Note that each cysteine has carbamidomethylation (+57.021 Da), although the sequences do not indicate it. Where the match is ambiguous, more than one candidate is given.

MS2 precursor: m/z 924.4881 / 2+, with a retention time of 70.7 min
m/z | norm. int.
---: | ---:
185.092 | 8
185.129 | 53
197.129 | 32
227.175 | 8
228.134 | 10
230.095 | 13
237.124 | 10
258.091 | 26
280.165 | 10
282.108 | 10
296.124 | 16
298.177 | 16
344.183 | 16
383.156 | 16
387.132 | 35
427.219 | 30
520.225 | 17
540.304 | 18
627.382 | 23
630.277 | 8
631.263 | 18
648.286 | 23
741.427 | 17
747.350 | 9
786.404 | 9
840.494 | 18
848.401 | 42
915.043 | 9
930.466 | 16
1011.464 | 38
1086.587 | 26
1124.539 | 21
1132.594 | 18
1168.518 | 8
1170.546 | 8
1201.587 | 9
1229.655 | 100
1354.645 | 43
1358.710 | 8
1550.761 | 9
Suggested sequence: IAIPVTELYTVQEEDK (prob. 99%)
Modifications: none | Calculated monoisotopic mass: 1846.9564 Da | Mass error: +2.8 ppm | Explained intensity: 45% | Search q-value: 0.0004 | Measured neutral mass: 1846.962 Da | Peptide ends: one end was not made by the enzyme | Residues the ladder does not order: I1-A2, P4-V5, T6-E7, E13-K16
Peaks accounted for:
ion	m/z
y4	520.225
y5	648.286
y6	747.350
y7	848.401
y8	1011.464
y9	1124.539
y11	1354.645
y13	1550.761
b2	185.129
y5-18	630.277
y5-17	631.263
internal PVT-18	280.165
internal PVT	298.177
internal TEL	344.183
internal PVTE	427.219
internal PVTEL	540.304

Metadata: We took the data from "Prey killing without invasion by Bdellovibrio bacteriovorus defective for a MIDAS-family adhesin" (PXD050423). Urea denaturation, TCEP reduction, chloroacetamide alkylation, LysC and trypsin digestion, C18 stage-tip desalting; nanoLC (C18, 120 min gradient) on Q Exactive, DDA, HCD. The protease used was trypsin. Spectra were acquired by HCD fragmentation; the instrument was Q Exactive.